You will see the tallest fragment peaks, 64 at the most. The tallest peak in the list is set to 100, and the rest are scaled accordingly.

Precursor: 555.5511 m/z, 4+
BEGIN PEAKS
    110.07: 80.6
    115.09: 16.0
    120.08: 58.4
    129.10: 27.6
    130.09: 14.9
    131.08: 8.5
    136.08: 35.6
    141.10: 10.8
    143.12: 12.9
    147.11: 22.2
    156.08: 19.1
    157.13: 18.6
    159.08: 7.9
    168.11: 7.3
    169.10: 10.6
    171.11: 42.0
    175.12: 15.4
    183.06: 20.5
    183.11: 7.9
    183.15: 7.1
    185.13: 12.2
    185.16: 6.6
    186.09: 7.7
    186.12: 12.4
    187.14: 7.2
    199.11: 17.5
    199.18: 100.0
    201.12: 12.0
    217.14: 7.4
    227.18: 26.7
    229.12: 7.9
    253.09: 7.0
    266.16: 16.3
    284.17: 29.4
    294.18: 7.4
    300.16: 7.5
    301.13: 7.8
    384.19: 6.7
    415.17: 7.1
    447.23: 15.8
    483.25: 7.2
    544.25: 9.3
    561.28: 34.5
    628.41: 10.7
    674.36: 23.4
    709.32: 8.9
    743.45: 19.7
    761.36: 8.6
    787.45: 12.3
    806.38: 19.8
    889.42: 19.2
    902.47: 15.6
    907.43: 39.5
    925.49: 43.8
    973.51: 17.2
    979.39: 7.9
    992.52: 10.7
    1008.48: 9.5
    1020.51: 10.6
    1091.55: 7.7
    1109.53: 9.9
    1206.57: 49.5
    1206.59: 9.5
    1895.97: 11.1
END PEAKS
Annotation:
110.07	imm(H)
129.10	y1-H2O
130.09	y1-NH3
136.08	imm(Y)
147.11	y1
199.18	a2
227.18	b2
266.16	y2-H2O
284.17	y2
300.16	internal-LAD
384.19	internal-PTGQ
415.17	internal-NYH
447.23	y3
483.25	internal-PTGQV
544.25	y4-NH3
561.28	y4
674.36	y5
787.45	y6
902.47	y7
973.51	y8
1895.97	y17
Peptide: LLPTGQVAHDTLADLINYHK [very high]
Chemical formula: C100H159N27O30
Calculated monoisotopic mass: 2218.1746 Da
Precursor mass error: +0.3 ppm
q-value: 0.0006

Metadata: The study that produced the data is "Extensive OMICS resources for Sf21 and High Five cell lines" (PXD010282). Species in the dataset: Spodoptera frugiperda and Trichoplusia ni. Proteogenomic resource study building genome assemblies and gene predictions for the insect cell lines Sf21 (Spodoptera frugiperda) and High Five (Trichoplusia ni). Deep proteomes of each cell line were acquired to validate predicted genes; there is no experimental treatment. Recorded for this sample: strain: Sf21; material: cells; extract: tryptic peptides, high pH reversed-phase prefractionated; method: MaxQuant Andromeda peak list, HCD FTMS. The proteins were cleaved with trypsin. Where isotope peaks gave a fragment's charge, it was converted to its singly charged m/z.